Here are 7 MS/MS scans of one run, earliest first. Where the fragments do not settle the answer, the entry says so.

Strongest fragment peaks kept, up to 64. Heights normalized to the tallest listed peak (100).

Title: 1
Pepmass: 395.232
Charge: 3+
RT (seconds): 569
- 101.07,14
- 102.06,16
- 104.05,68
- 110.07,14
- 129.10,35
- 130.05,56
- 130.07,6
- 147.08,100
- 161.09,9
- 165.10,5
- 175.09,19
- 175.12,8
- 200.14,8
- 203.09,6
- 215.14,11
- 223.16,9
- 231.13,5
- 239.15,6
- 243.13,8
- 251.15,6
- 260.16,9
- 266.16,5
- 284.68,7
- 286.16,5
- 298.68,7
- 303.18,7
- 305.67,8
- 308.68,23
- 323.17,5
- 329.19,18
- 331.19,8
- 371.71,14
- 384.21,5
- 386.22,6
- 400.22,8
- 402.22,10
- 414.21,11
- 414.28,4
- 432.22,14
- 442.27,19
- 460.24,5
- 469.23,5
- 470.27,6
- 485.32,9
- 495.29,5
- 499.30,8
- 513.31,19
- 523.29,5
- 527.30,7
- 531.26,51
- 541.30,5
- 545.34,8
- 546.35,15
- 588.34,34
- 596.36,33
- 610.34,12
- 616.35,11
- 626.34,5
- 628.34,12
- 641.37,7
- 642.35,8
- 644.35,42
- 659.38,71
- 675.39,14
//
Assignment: KHPPQPGLPGR (more likely than not, 75%)
Identified fragments: [(101.07, "Imm-Q"), (110.07, "Imm-H"), (165.10, "y3++"), (175.12, "y1"), (266.16, "b2"), (286.16, "b5-NH3++"), (298.68, "y6++"), (329.19, "y3"), (371.71, "b7++"), (442.27, "y4"), (499.30, "y5"), (596.36, "y6")]

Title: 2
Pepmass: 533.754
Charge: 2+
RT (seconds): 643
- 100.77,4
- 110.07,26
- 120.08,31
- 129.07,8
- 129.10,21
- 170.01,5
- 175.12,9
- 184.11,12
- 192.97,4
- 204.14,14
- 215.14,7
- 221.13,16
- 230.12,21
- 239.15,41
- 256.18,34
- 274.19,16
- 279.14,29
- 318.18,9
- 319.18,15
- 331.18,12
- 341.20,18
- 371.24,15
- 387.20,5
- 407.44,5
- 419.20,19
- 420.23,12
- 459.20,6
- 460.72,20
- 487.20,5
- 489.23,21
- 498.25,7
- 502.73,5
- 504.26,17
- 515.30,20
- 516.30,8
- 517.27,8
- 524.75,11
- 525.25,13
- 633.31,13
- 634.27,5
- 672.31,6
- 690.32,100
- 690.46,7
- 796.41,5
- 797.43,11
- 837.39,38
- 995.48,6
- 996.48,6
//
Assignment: AGTFGEYHGK (almost certain, 99%)
Modified residues: none; Elemental formula: C48H67N13O15; Share of listed intensity explained: 55%; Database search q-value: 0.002
Identified fragments: [(110.07, "Imm-H"), (120.08, "Imm-F"), (129.07, "b2"), (129.10, "y1-H2O"), (204.14, "y2"), (230.12, "b3"), (341.20, "y3"), (419.20, "y7++"), (460.72, "y8-H2O++"), (487.20, "int GEYH"), (489.23, "y9-H2O++"), (504.26, "y4"), (524.75, "parent-H2O++"), (525.25, "parent-H2O++ isotope"), (633.31, "y5"), (672.31, "y6-H2O"), (690.32, "y6"), (837.39, "y7"), (995.48, "y9"), (996.48, "y9 isotope")]

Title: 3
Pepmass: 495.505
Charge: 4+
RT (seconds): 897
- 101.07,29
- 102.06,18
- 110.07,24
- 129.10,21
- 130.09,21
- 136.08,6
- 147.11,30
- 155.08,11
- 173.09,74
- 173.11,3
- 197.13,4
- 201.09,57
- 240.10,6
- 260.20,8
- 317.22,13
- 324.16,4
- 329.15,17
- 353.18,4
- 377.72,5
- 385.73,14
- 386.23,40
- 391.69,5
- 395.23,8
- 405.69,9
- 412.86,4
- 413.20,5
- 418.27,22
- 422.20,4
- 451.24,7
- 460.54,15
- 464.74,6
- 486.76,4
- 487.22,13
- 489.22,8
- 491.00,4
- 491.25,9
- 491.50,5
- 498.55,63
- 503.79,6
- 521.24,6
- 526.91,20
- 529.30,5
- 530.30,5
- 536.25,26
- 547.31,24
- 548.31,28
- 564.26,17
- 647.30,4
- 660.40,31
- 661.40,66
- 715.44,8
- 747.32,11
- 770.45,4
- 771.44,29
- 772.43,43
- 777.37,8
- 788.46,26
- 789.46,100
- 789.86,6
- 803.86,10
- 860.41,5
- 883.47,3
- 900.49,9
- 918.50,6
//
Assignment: HDRTHYYPGHDNLLIK (almost certain, 99%)
Modified residues: none; Elemental formula: C89H131N27O25; Share of listed intensity explained: 29%; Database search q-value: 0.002
Identified fragments: [(110.07, "Imm-H"), (129.10, "y1-H2O"), (130.09, "y1-NH3"), (136.08, "Imm-Y"), (147.11, "y1"), (260.20, "y2"), (324.16, "b5++"), (405.69, "b6++"), (422.20, "b10+++"), (460.54, "b11+++"), (487.22, "b7++"), (491.00, "parent-H2O++++"), (491.25, "parent-NH3++++"), (491.50, "parent-NH3++++ isotope"), (498.55, "b12+++"), (503.79, "y9++"), (536.25, "b13+++"), (564.26, "b9++"), (647.30, "b5"), (715.44, "y6"), (747.32, "b12++"), (803.86, "b13++"), (860.41, "b14++")]

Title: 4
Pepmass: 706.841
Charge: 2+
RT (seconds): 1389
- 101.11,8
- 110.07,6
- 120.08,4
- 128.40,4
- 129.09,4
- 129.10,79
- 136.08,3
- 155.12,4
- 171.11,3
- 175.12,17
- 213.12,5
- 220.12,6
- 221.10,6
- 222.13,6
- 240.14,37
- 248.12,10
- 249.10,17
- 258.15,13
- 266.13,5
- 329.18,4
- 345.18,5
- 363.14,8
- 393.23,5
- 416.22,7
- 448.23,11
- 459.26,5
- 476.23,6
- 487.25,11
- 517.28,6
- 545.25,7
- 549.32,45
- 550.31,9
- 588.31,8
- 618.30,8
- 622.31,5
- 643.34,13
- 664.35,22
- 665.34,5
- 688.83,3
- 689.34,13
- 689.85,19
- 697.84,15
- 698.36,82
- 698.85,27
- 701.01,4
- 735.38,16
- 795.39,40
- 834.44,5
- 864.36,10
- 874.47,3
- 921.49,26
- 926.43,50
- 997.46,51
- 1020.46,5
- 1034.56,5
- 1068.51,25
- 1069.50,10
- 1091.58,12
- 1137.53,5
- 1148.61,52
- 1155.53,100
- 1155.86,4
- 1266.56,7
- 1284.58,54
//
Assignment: KESAAMMDGVFAR (almost certain, 99%)
Modified residues: none; Elemental formula: C59H97N17O19S2; Share of listed intensity explained: 51%; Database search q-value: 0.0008
Identified fragments: [(101.11, "a1"), (120.08, "Imm-F"), (175.12, "y1"), (240.14, "b2-H2O"), (258.15, "b2"), (345.18, "b3"), (393.23, "y3"), (416.22, "b4"), (459.26, "a5"), (487.25, "b5"), (549.32, "y5"), (618.30, "b6"), (664.35, "y6"), (697.84, "parent-H2O++"), (795.39, "y7"), (864.36, "b8"), (926.43, "y8"), (997.46, "y9"), (1020.46, "b10"), (1068.51, "y10"), (1137.53, "y11-H2O"), (1155.53, "y11"), (1266.56, "y12-H2O"), (1284.58, "y12")]

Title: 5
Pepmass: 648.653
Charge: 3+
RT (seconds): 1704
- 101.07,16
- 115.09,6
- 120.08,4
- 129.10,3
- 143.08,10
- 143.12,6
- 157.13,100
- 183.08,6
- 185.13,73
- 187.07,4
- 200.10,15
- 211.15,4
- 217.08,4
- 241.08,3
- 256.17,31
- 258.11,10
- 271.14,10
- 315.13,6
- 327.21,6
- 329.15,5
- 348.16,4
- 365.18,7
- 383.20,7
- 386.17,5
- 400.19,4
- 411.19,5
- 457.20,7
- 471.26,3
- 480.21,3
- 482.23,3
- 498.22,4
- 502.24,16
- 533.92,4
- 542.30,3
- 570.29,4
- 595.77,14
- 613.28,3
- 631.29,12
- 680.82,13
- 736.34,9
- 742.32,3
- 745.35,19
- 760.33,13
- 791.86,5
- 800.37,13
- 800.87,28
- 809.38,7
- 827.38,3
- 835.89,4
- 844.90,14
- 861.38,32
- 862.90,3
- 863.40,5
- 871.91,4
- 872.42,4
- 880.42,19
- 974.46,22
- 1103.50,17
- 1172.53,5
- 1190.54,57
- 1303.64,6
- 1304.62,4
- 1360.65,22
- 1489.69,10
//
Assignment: ALAAQEGISELTEEHW[+31.9898]K (highly likely, 90%)
Modified residues: dioxidation on W16; Elemental formula: C84H130N22O31; Share of listed intensity explained: 88%
Identified fragments: [(101.07, "Imm-Q"), (115.09, "int AA-CO"), (129.10, "y1-H2O"), (143.08, "int AA"), (157.13, "a2"), (185.13, "b2"), (187.07, "int EG"), (200.10, "int AQ"), (217.08, "int SE"), (256.17, "b3"), (258.11, "int QE"), (271.14, "int AAQ"), (315.13, "int QEG"), (327.21, "b4"), (329.15, "int AQE"), (348.16, "y2-NH3"), (365.18, "y2"), (386.17, "int AQEG"), (400.19, "int AAQE"), (502.24, "y3"), (595.77, "y9++"), (613.28, "y4-H2O"), (631.29, "y4"), (680.82, "y11++"), (736.34, "y12-H2O++"), (742.32, "y5-H2O"), (745.35, "y12++"), (760.33, "y5"), (800.37, "y13-H2O++"), (800.87, "y13-NH3++"), (809.38, "y13++"), (835.89, "y14-H2O++"), (844.90, "y14++"), (861.38, "y6"), (871.91, "y15-NH3++"), (880.42, "y15++"), (974.46, "y7"), (1103.50, "y8"), (1172.53, "y9-H2O"), (1190.54, "y9"), (1360.65, "y11"), (1489.69, "y12")]

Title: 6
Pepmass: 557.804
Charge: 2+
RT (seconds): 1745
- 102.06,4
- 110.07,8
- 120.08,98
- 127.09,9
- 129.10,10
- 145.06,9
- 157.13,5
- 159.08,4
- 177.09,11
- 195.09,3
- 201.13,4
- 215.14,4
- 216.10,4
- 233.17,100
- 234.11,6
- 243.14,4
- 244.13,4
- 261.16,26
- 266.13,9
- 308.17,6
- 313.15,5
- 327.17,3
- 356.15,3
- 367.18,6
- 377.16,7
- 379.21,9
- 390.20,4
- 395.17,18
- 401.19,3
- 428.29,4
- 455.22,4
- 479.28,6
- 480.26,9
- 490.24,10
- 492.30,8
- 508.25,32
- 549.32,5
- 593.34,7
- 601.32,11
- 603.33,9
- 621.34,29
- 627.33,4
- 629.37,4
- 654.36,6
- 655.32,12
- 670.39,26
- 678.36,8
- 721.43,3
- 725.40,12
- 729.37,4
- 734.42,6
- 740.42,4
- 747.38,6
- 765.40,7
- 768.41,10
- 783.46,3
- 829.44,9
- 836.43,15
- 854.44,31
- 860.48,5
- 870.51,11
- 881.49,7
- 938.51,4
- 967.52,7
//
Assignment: FLEAGHILGSA (almost certain, 99%)
Modified residues: none; Elemental formula: C51H79N13O15; Share of listed intensity explained: 61%; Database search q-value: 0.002
Identified fragments: [(102.06, "Imm-E"), (110.07, "Imm-H"), (120.08, "Imm-F"), (145.06, "int GS"), (159.08, "y2-H2O"), (177.09, "y2"), (195.09, "int GH"), (215.14, "int LE-CO"), (216.10, "y3-H2O"), (233.17, "a2"), (234.11, "y3"), (243.14, "int LE"), (261.16, "b2"), (266.13, "int AGH"), (308.17, "int GHI"), (379.21, "int AGHI"), (390.20, "b3"), (395.17, "int EAGH"), (627.33, "a6"), (654.36, "y7"), (655.32, "b6"), (725.40, "y8"), (740.42, "a7"), (768.41, "b7"), (836.43, "y9-H2O"), (854.44, "y9"), (881.49, "b8"), (938.51, "b9"), (967.52, "y10")]

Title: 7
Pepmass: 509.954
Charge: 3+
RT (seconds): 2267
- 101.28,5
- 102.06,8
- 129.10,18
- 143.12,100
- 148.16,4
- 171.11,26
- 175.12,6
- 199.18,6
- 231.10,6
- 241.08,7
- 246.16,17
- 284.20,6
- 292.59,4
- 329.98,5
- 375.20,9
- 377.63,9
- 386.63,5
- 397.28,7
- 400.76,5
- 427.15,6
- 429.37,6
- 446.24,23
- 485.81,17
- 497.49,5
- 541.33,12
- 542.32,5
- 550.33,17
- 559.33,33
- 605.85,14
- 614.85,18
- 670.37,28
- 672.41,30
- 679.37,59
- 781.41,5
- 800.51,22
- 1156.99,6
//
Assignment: GLEEEGLKLLAEAR (almost certain, 99%)
Modified residues: none; Elemental formula: C66H114N18O23; Share of listed intensity explained: 79%; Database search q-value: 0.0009
Identified fragments: [(102.06, "Imm-E"), (143.12, "a2"), (171.11, "b2"), (175.12, "y1"), (246.16, "y2"), (375.20, "y3"), (400.76, "y7++"), (446.24, "y4"), (485.81, "y9++"), (541.33, "y10-H2O++"), (550.33, "y10++"), (559.33, "y5"), (605.85, "y11-H2O++"), (614.85, "y11++"), (670.37, "y12-H2O++"), (672.41, "y6"), (679.37, "y12++"), (800.51, "y7")]

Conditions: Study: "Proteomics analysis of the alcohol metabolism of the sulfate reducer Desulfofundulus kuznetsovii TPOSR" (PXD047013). Sample organism: Desulfofundulus sp. TPOSR. Sample details: strain: TPOSR (DSM 110707); genome: GCF_011393055.1; material: cells; treatment: methanol (20 mM) as electron donor; time: mid-exponential phase. Protease for the digest: trypsin. Fragmentation: HCD; instrument: Orbitrap Exploris 480.